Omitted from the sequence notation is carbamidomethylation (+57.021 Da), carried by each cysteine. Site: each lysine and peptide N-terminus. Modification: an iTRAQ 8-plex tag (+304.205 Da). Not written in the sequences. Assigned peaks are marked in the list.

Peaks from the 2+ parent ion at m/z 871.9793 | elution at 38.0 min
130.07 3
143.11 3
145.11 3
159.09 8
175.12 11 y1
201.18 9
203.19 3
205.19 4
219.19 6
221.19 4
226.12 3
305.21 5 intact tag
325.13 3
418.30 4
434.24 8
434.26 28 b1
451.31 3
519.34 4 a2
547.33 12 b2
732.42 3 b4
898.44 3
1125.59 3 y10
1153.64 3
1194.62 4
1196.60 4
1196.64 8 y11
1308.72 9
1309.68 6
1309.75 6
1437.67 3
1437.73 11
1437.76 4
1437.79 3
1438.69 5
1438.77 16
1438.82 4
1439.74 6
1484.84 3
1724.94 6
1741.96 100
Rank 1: EIANISITSFSTR
P(correct): 0.90
Modified residues: only the fixed ones
Molecular formula: C69[13C]7H127N20[15N]O25
Precursor error: -4.4 ppm
Cleavages seen: 5 of 12
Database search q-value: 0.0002
Organism: Felis catus
Order not fixed by the main ion series: I5-T12

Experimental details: Species: Felis catus. Conditions of this sample: time: 7 days post-infection. Digestion of the proteins employed trypsin. Spectrometer: TripleTOF 5600.